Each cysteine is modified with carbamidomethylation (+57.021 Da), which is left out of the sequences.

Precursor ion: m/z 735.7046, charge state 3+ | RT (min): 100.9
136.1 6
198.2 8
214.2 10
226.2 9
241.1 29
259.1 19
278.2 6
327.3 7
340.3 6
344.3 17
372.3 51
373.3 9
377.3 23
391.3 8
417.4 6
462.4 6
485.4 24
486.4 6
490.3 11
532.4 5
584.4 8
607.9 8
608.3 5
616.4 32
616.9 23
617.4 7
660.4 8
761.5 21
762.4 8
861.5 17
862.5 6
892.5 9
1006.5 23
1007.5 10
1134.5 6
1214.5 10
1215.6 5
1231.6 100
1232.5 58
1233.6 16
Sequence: (carb)-TNLIVNYLPQNMTQDELR
Est. probability: 0.90
Next best: nothing close
Calculated monoisotopic mass: 2204.0896 Da
Mass error: +1.1 ppm
Share of listed intensity explained: 76%
Backbone bonds with an ion: 13 of 17
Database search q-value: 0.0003
Peak annotations:
417.4: y3
532.4: y4
660.4: y5
761.5: y6
892.5: y7
1006.5: y8
1134.5: y9
1231.6: y10
616.4: y10++
259.1: b2
372.3: b3
485.4: b4
584.4: b5
861.5: b7
1214.5: y10-NH3
241.1: b2-H2O
344.3: a3
136.1: imm Y
373.3: b3 M+1
486.4: b4 M+1
762.4: y6 M+1
862.5: b7 M+1
1007.5: y8 M+1
1215.6: y10-NH3 M+1
1232.5: y10 M+1

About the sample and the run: In terms of species, the sample is from Homo sapiens. The proteins underwent trypsin digestion. Fragment spectra were generated by HCD and measured on Orbitrap Fusion Lumos. Fragments were measured at unit resolution, so match them within 0.5 m/z.